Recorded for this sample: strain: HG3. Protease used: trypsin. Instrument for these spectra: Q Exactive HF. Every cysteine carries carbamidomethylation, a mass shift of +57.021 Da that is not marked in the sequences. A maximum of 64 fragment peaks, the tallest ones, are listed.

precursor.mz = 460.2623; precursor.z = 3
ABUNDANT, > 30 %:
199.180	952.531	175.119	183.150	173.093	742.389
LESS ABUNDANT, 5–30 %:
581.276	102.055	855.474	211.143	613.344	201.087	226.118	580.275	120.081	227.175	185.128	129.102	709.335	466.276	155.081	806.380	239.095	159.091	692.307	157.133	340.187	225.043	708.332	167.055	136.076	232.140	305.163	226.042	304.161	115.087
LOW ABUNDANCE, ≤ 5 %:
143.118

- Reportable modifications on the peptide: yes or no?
  No modifications to list.

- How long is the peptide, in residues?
  11 residues long.

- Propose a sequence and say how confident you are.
  LIAEPLEFYKR (prob. 99%)

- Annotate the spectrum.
  immonium E (102.06), immonium F (120.08), immonium Y (136.08), internal IA-CO (157.13), internal AE-CO (173.09), y1 (175.12), internal PL-CO (183.15), internal IA (185.13), a2 (199.18), internal AE (201.09), internal PL (211.14), b2 (227.18), internal EPL (340.19), y3 (466.28), y4 (613.34), y5 (742.39), y6 (855.47), y7 (952.53)

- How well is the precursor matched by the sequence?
  The theoretical m/z is 460.2625, which gives an error of -0.4 ppm.